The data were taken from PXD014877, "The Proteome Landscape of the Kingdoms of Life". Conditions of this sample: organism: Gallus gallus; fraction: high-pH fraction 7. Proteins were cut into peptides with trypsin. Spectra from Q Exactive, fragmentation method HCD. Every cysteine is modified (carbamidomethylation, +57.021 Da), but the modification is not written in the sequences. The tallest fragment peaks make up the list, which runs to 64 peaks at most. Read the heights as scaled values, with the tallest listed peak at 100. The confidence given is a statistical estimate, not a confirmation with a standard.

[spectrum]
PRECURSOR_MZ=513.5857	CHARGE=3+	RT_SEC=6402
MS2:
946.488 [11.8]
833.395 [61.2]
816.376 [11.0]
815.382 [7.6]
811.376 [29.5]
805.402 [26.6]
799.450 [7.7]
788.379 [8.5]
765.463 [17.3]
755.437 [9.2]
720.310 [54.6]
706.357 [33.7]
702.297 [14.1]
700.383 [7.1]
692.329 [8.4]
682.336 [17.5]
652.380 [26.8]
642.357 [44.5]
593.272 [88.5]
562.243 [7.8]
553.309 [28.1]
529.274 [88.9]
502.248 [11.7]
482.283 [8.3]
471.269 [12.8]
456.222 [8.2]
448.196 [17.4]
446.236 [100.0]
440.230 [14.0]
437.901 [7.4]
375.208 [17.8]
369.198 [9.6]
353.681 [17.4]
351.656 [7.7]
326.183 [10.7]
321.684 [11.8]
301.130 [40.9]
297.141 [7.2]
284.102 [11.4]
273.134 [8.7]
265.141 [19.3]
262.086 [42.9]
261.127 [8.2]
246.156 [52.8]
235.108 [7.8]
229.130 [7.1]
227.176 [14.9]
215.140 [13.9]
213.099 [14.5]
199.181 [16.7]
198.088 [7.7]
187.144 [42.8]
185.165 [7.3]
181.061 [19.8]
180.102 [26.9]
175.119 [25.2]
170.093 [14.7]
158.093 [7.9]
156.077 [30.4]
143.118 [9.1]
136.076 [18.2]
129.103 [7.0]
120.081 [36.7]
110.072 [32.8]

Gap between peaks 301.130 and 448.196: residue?
gap=147.066; residue=phenylalanine (F); residue mass=147.068

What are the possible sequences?
YHFNTGLLM[Oxidation]AEAR [secure]

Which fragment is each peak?
110.07 [imm. H] | 120.08 [imm. F] | 136.08 [imm. Y] | 158.09 [y1-17] | 175.12 [y1] | 199.18 [internal LL-28] | 227.18 [internal LL] | 229.13 [y2-17] | 246.16 [y2] | 261.13 [internal LM[Oxidation]] | 265.14 [y5-64(2+)] | 273.13 [a2] | 297.14 [y5(2+)] | 301.13 [b2] | 321.68 [y6-64(2+)] | 351.66 [b6-18(2+)] | 353.68 [y6(2+)] | 446.24 [y4] | 448.20 [b3] | 529.27 [y5-64] | 562.24 [b4] | 593.27 [y5] | 642.36 [y6-64] | 702.30 [b6-18] | 706.36 [y6] | 720.31 [b6] | 755.44 [y7-64] | 805.40 [a7] | 815.38 [b7-18] | 816.38 [b7-17] | 833.40 [b7]

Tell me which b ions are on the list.
b2, b3, b4, b6 and b7.

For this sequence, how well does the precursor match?
Since the calculated m/z is 513.5855, the error works out to +0.3 ppm.

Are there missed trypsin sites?
None were missed.

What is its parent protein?
Glutamine--tRNA ligase (RCJMB04_22h1, Q5F3C0, Gallus gallus), residues 148 to 160 (not unique: other genes encoding it, 1).